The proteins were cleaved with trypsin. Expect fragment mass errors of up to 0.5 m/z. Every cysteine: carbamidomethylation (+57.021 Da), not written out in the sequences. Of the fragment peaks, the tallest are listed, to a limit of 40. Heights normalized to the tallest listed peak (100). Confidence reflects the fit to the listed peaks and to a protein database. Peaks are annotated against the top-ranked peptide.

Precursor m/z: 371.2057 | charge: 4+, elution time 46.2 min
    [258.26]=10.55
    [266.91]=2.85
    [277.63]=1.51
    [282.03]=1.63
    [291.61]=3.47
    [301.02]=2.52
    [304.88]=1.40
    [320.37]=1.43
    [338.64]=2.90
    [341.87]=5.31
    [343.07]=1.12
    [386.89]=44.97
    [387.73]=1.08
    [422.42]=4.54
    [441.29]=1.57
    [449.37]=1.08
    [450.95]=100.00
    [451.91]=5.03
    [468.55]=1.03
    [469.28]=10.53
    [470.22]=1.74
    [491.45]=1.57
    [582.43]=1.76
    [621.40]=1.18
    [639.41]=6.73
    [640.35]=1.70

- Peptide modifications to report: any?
  None.

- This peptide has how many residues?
  13 residues in total.

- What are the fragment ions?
  y8²⁺ = 450.95; y6²⁺ = 386.89; y6³⁺ = 258.26; b4 = 469.28; b6 = 639.41; y7²⁺ = 422.42; y8³⁺ = 301.02; b4 13C = 470.22; b6 13C = 640.35

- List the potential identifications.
  YASFLGAPIIHHR 99%

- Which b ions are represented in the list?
  b4 and b6.